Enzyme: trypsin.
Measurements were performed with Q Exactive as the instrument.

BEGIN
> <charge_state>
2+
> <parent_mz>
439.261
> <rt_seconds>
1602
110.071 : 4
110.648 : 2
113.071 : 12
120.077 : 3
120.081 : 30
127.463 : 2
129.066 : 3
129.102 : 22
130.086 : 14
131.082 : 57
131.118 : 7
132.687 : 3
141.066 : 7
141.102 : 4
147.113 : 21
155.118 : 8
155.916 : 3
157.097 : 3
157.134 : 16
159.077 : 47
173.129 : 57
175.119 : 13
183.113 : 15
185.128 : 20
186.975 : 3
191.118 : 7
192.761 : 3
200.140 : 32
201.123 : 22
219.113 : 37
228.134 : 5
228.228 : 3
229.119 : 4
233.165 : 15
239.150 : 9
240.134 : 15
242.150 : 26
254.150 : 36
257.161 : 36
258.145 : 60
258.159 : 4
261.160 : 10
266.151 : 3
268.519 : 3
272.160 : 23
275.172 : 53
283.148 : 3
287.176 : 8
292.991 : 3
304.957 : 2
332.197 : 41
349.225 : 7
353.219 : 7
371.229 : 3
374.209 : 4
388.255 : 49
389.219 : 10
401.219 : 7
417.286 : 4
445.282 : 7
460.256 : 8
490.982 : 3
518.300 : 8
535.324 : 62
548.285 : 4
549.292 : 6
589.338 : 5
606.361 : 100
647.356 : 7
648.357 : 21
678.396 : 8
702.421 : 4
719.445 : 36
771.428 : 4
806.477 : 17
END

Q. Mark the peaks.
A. 147.113 is y1 +K, 275.172 is y2 +Q, 388.255 is y3 +L, 535.324 is y4 +F, 606.361 is y5 +A, 719.445 is y6 +L, 806.477 is y7 +S, 159.077 is b2 +AS, 272.160 is b3 +L, 129.102 is y1-H2O, 130.086 is y1-NH3, 257.161 is y2-H2O, 258.145 is y2-NH3, 371.229 is y3-NH3, 518.300 is y4-NH3, 589.338 is y5-NH3, 702.421 is y6-NH3, 141.066 is b2-H2O, 254.150 is b3-H2O, 131.082 is a2, 157.134 is internal LA-CO, 173.129 is internal SL-CO, 183.113 is internal SL-H2O, 185.128 is internal LA, 191.118 is internal AF-CO, 201.123 is internal SL, 219.113 is internal AF, 233.165 is internal FL-CO, 242.150 is internal LQ, 261.160 is internal FL, 332.197 is internal LAF, 389.219 is internal FLQ, 445.282 is internal LAFL, 460.256 is internal AFLQ, 120.081 is Imm-F

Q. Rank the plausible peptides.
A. ASLAFLQK (almost certain, 99%)

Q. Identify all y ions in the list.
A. y1, y2, y3, y4, y5, y6 and y7.